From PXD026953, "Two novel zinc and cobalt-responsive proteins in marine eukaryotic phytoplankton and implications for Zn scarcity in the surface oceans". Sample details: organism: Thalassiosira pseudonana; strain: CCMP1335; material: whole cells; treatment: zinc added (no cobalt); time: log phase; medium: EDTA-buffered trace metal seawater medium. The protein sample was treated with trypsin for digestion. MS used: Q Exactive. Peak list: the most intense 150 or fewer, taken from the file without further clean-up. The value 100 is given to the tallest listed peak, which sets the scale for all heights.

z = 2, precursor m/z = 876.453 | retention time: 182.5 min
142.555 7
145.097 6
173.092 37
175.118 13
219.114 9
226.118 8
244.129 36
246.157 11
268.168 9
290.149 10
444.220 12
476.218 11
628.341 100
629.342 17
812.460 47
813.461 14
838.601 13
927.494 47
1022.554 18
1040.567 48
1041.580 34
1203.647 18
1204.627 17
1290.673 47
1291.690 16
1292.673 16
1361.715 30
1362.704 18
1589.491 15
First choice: TAAFASYLDALPVGEAR [0.99]
Modified residues: none
Elemental formula: C79H122N20O25
Theoretical neutral mass: 1750.8890 Da
Intensity explained: 82%
Bonds covered: 11 of 16
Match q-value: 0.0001
Protein: Diatom pyrenoid component 2 domain-containing protein (THAPSDRAFT_21081, B8BSI9)
Protein positions: 329-345
Peak identities:
- 145.10: a2
- 173.09: b2
- 175.12: y1
- 219.11: int(AF)
- 226.12: b3-H2O
- 244.13: b3
- 246.16: y2
- 290.15: int(AAF)
- 444.22: b5-H2O
- 628.34: y6
- 629.34: y6 M+1
- 812.46: y8
- 813.46: y8 M+1
- 927.49: y9
- 1022.55: y10-H2O
- 1040.57: y10
- 1041.58: y10 M+1
- 1203.65: y11
- 1290.67: y12
- 1361.72: y13